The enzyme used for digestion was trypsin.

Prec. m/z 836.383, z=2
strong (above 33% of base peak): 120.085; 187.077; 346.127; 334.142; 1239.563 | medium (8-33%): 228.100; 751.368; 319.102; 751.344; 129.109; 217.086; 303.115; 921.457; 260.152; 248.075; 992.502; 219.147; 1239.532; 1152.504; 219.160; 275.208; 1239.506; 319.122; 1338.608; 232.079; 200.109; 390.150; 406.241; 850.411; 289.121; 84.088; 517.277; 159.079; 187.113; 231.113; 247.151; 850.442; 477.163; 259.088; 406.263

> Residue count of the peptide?
Number of residues: 15.

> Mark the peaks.
275.208 (y2), 406.241 (y3), 751.368 (y6), 850.442 (y7), 921.457 (y8), 992.502 (y9), 1152.504 (y10), 1239.563 (y11), 1338.608 (y12), 187.077 (b2), 334.142 (b3), 517.277 (y4-H2O), 159.079 (a2), 303.115 (int C(cam)AA), 319.102 (int SC(cam)A), 346.127 (int SEE), 477.163 (int SEEM)

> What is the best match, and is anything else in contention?
GEFVSC(cam)AAVSEEMKK
Estimated probability: 99%
Also possible: none